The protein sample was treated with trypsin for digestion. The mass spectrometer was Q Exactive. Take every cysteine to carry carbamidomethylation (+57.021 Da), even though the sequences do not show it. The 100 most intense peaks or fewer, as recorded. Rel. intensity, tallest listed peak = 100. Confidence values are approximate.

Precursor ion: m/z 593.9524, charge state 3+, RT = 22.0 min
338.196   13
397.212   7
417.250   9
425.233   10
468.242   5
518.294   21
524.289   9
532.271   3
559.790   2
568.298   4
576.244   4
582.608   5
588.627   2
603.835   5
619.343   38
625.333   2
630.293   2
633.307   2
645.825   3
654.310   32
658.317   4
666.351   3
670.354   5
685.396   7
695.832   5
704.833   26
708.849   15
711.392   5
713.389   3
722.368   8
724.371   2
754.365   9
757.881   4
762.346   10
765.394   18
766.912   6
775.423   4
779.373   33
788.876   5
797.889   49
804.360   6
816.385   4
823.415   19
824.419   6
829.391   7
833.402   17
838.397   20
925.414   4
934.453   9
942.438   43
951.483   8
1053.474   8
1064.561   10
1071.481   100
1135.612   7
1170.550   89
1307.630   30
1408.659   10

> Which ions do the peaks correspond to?
y3 = 417.250 | y4 = 518.294 | y5 = 619.343 | y6 = 779.373 | y7 = 942.438 | y8 = 1071.481 | y9 = 1170.550 | y10(2+) = 654.310 | y11 = 1408.659 | y11(2+) = 704.833 | y12(2+) = 754.365 | y13(2+) = 797.889 | y14(2+) = 833.402 | y6-17 = 762.346 | y7-17 = 925.414 | y8-18 = 1053.474 | y11-18(2+) = 695.832 | y13-18(2+) = 788.876

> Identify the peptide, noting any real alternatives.
NASVTHVEYCTTLER
Assignment confidence: very high
Another precursor seems to contribute: VEQITAALQTGTSSDKK (3+), giving b7 = 713.389 | y7 = 722.368 | y8 = 823.415 | y9 = 951.483 | y10 = 1064.561